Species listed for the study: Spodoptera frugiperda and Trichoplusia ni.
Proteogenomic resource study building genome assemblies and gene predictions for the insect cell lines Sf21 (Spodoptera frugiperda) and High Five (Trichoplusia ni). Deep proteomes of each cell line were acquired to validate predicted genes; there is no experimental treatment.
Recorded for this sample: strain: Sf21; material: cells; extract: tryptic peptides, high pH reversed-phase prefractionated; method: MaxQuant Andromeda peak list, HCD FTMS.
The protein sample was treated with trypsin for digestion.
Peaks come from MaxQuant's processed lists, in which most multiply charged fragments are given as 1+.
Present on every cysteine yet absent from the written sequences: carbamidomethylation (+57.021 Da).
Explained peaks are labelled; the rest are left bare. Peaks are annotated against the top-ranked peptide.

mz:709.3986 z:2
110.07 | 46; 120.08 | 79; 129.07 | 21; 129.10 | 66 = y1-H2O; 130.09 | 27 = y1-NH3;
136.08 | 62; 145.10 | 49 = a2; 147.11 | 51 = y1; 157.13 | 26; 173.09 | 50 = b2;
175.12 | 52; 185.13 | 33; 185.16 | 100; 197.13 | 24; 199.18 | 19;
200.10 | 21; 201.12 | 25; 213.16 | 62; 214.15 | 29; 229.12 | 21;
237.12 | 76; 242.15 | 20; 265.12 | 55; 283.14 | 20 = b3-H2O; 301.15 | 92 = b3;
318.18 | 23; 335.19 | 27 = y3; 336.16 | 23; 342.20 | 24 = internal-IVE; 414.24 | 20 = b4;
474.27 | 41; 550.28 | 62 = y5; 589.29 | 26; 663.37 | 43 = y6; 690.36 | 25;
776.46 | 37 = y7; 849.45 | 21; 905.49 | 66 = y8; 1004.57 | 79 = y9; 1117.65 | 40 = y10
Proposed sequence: TAQIVELLSQSTK
Reliability: confident
PTMs: none | Chemical formula: C61H108N16O22 | Calculated mass: 1416.7824 Da | Precursor error: +0.2 ppm | Intensity explained: 45% | Cleavage: one end was not made by the enzyme | Order taken from the database: T1-A2, S9-Q10, S11-T12